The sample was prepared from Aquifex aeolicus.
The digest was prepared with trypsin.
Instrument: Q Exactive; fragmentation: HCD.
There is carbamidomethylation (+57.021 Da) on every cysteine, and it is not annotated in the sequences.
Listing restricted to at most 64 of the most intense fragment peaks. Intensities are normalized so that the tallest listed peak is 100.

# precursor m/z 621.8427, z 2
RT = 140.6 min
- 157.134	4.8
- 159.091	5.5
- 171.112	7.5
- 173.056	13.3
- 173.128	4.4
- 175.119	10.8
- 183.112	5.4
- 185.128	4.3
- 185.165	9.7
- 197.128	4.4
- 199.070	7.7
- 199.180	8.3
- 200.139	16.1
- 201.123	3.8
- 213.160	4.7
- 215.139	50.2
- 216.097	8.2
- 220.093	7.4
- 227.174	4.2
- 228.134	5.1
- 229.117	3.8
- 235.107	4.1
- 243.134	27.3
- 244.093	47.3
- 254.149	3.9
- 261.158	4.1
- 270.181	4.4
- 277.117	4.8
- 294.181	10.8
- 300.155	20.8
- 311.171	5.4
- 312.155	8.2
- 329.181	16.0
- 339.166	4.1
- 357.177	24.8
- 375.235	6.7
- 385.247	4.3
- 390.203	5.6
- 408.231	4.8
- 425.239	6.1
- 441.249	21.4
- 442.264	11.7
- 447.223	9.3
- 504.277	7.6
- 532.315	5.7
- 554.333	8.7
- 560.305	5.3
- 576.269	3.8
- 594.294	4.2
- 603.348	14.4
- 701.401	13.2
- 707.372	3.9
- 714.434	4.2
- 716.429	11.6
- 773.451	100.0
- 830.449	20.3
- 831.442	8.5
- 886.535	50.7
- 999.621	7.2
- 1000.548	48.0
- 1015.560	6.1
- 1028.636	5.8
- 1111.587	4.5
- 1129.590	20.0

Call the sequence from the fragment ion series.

At charge 2+, a precursor m/z of 621.8427 gives a neutral mass of 1241.671 Da.

Reading from the C-terminal end, the y series starts at water plus a proton (19.018):
y2 294.181: +275.163 = possibly F + K (order not shown)
y3 441.249: +147.068 = F
y4 554.333: +113.084 = L/I
y5 701.401: +147.068 = F
y6 830.449: +129.048 = E
y8 1000.548: +170.099 = possibly A + V, or G + L/I (order not shown)
y9 1129.590: +129.042 = E
Step from the last y ion to MH+: 113.09 = L/I

b series, N-terminal residue first, counted from a proton (1.007):
b2 243.134: +242.127 = possibly E + L/I, or K + N (order not shown)
b3 300.155: +57.021 = G

Given the precursor mass, the b ion at 300.155 and the y ion at 830.449 break bonds that are 113.08 apart: L/I

So far the sequence reads LEGLEFLF[275.163], with masses in place of the unread parts. Each L may be isoleucine.

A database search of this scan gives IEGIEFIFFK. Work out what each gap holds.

275.163 Da is FK, whose residues add up to 275.163.
Calculated mass 1241.670 Da; observed 1241.671 Da.

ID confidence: 99%
Ion assignments: 215.14 is a2, 243.13 is b2, 294.18 is y2, 300.16 is b3, 390.20 is internal IEF, 441.25 is y3, 447.22 is internal GIEF, 554.33 is y4, 701.40 is y5, 830.45 is y6, 1000.55 is y8, 1111.59 is y9-H2O, 1129.59 is y9